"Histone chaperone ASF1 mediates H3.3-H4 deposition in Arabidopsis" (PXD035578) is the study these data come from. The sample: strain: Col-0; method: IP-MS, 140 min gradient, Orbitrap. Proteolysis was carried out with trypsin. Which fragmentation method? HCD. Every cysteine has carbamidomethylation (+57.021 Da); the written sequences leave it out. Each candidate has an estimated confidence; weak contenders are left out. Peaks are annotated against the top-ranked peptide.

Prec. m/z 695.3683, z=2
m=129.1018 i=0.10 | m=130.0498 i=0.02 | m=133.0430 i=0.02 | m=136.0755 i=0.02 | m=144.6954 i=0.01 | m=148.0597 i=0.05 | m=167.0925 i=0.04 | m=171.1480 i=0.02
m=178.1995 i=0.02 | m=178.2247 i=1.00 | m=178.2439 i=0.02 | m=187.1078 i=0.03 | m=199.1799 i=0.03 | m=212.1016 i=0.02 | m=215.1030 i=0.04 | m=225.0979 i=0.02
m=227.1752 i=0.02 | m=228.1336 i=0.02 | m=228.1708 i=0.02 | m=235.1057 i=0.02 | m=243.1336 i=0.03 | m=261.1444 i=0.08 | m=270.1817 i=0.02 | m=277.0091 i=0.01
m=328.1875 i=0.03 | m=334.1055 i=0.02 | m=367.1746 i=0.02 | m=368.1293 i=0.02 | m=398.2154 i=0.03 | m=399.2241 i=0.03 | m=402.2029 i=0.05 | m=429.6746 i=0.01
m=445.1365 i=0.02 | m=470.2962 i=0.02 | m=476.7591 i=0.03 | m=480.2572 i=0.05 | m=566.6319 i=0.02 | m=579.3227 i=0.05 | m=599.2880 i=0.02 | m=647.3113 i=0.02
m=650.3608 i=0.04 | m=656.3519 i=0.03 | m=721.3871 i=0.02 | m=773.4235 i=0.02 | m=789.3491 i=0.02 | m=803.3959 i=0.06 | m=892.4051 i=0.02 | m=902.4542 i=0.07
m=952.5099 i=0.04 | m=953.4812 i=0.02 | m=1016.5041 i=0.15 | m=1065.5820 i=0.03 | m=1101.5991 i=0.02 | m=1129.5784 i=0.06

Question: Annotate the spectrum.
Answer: 148.0597 y1 +E, 261.1444 y2 +L, 228.1708 b2 +VK, 470.2962 b4 +LE, 656.3519 b6 +GE, 803.3959 b7 +M(ox), 402.2029 b7++, 902.4542 b8 +V, 1016.5041 b9 +N, 1129.5784 b10 +L, 130.0498 y1-H2O, 243.1336 y2-H2O, 952.5099 b9-CH4SO, 1101.5991 a10, 334.1055 int(GEM(ox))

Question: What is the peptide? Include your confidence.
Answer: VKLEGEM(ox)VNLLE (prob. 99%)

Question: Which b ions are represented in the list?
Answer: b2, b4, b6, b7, b8, b9 and b10.

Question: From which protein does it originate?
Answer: PWWP domain-containing protein 3 (PDP3, Q9FNE4), residues 989 to 1000 (shared; other genes: 3).

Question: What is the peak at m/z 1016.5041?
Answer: The annotation at m/z 1016.5041 is b9, which stands for the first 9 residues (VKLEGEMVN), charge 1+.

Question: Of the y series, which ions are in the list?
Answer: y1 and y2.